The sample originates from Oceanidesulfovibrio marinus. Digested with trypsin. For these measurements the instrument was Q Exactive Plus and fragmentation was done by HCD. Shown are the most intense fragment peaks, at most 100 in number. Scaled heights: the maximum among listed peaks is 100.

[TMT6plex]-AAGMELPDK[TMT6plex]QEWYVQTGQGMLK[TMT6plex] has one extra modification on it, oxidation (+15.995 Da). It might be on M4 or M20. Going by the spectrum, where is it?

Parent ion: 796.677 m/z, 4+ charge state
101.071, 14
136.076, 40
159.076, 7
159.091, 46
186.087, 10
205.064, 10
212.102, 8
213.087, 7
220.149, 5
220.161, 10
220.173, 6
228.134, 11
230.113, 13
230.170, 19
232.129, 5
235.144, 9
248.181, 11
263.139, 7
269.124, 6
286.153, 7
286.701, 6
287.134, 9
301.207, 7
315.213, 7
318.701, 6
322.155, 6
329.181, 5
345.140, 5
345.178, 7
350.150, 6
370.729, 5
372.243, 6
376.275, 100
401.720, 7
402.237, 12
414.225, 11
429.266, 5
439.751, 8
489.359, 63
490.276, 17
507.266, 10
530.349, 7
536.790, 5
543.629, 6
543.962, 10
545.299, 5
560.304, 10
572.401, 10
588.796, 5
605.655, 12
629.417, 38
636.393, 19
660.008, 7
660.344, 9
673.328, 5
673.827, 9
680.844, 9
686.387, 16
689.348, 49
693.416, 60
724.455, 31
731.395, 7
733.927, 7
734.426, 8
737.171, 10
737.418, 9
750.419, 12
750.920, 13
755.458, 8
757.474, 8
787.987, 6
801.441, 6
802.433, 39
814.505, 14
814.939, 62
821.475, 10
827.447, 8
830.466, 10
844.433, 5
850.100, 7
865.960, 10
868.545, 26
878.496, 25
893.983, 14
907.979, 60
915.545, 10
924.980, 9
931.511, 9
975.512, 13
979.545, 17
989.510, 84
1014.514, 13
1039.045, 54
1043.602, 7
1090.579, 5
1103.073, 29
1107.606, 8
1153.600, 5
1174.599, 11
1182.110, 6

site: M20 | peptide: [TMT6plex]-AAGMELPDK[TMT6plex]QEWYVQTGQGM[Oxidation]LK[TMT6plex]. b11++ at 814.939, b12++ at 907.979 and b13++ at 989.510 can be matched with the modification on M20, but not with it on M4.

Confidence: 99%
Explained peaks: {"imm Q": 101.071, "imm Y": 136.076, "int(TG)": 159.076, "imm W": 159.091, "int(GQ)": 186.087, "int(GM[Oxidation])": 205.064, "int(QT-H2O)": 212.102, "int(PD)": 213.087, "int(VQ)": 228.134, "int(QT)": 230.113, "cleaved tag": 230.170, "int(YV-CO)": 235.144, "int(YV)": 263.139, "int(QTG-H2O)": 269.124, "y3-CH4SO++": 286.701, "int(QTG)": 287.134, "b1": 301.207, "y3++": 318.701, "int(WY-CO)": 322.155, "int(VQT)": 329.181, "int(WY)": 350.150, "b2": 372.243, "y1": 376.275, "b3": 429.266, "y6++": 439.751, "y2": 489.359, "y7++": 490.276, "y8-H2O++": 545.299, "b4": 560.304, "y3-CH4SO": 572.401, "y4-CH4SO": 629.417, "y3": 636.393, "b9++": 686.387, "b5": 689.348, "y4": 693.416, "b10++": 750.419, "b10++ isotope": 750.920, "y5-CH4SO": 757.474, "int(K[TMT6plex]QEW)": 801.441, "b6": 802.433, "b11++": 814.939, "y5": 821.475, "int(PDK[TMT6plex]QE)": 827.447, "y6": 878.496, "b12++": 907.979, "y7-CH4SO": 915.545, "y7": 979.545, "b13++": 989.510, "b8": 1014.514, "b14++": 1039.045, "y8-CH4SO": 1043.602, "y8-NH3": 1090.579, "b15++": 1103.073, "y8": 1107.606, "b16++": 1153.600, "b17++": 1182.110}